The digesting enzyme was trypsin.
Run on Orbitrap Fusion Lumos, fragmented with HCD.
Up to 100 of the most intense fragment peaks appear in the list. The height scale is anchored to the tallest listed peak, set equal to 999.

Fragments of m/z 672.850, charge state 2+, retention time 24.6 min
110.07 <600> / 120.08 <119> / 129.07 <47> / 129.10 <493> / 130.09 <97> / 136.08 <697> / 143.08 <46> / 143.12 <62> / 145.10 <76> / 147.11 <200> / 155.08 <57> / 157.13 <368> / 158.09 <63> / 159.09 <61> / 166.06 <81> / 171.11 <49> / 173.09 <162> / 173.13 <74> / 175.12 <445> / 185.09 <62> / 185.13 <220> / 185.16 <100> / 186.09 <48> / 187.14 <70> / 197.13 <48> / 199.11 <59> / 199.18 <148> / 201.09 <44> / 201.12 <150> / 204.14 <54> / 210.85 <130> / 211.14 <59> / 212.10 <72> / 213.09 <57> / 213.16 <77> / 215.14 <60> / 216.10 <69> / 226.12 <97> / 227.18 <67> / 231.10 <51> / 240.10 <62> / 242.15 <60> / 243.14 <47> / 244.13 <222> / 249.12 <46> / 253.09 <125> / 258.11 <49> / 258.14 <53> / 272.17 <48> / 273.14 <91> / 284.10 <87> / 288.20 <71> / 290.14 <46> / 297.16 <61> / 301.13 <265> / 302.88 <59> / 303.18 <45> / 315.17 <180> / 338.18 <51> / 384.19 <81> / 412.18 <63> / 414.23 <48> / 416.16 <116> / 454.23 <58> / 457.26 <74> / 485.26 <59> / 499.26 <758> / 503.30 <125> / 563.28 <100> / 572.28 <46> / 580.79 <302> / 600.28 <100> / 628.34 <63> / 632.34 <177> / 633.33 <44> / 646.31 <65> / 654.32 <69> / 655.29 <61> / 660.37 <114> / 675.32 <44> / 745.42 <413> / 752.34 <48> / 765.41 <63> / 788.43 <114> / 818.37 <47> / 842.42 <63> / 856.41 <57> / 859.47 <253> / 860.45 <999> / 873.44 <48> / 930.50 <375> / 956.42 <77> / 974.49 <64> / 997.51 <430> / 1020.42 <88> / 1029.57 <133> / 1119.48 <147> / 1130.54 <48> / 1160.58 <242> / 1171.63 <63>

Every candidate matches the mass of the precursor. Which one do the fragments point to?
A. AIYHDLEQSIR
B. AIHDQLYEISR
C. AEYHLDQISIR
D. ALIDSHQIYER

A, i.e. AIYHDLEQSIR.

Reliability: 0.99
Peak labels:
y7+	860.45
y8++	499.26
immonium Y	136.08
immonium H	110.07
y1+	175.12
y8+	997.51
y6+	745.42
a2+	157.13
y9++	580.79
YH internal	301.13
y9+	1160.58
b2+	185.13
y5+	632.34
SI internal	201.12
y4+	503.30
HD internal	253.09
YHD internal	416.16
b5+	600.28
YH-CO internal	273.14
SI-CO internal	173.13
a4+	457.26
y2+	288.20
QS internal	216.10
b7+	842.42
y1-NH3+	158.09
EQ-H2O internal	240.10
LE-CO internal	215.14
b4+	485.26
EQ internal	258.11
LE internal	243.14
y9-NH3++	572.28
Further peaks fit a co-eluting peptide: TAAAVAAQSGILDR, 2+, precursor 672.37. Ions: b2+ 173.09, b3+ 244.13, y2+ 290.14, b4+ 315.17, b5+ 414.23, y6+ 660.37, y7+ 788.43, y8+ 859.47, y9+ 930.50, y10+ 1029.57